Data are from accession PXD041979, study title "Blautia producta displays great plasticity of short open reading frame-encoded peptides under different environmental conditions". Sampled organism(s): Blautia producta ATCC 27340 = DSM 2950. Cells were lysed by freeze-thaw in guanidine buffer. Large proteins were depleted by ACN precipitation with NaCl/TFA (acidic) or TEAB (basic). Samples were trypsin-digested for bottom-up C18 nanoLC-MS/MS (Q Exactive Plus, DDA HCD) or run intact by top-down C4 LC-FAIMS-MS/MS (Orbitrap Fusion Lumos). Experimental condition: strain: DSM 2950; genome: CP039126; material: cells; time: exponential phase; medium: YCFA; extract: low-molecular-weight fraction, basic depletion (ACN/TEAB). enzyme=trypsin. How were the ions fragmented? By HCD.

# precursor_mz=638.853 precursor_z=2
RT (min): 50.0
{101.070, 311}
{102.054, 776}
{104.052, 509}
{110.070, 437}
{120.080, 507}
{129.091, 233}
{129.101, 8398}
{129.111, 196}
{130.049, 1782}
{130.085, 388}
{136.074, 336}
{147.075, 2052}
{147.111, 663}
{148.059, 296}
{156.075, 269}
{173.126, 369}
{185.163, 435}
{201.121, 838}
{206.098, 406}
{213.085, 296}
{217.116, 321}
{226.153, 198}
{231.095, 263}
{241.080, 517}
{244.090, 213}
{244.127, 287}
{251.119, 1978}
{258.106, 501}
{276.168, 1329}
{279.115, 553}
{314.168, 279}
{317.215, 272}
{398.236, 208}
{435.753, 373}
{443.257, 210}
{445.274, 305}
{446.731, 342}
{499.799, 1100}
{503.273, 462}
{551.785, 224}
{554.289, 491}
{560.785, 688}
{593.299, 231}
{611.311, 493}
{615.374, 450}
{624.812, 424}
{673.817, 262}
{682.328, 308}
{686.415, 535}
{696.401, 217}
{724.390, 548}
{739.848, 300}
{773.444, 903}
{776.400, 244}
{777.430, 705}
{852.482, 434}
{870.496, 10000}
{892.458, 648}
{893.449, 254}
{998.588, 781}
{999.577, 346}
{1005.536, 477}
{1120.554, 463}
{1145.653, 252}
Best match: MFKPSAGLQGIK, 0.90
PTMs: none | Molecular formula: C58H97N15O15S | Theoretical neutral mass: 1275.7009 Da | Intensity explained: 62% | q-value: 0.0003 | Measured neutral mass: 1275.691 Da | Order not shown by the fragments: G7-L8, G10-I11
What each peak is: y1 147.111, y3 317.215, y4 445.274, y6 615.374, y7 686.415, y8 773.444, y9 870.496, y9^2 435.753, y10 998.588, y10^2 499.799, y11 1145.653, b2 279.115, y1-H2O 129.101, y1-NH3 130.085, y9-H2O 852.482, a2 251.119, KP internal 226.153, FK internal 276.168, PSAGLQ internal 554.289, Q immonium 101.070, M immonium 104.052, F immonium 120.080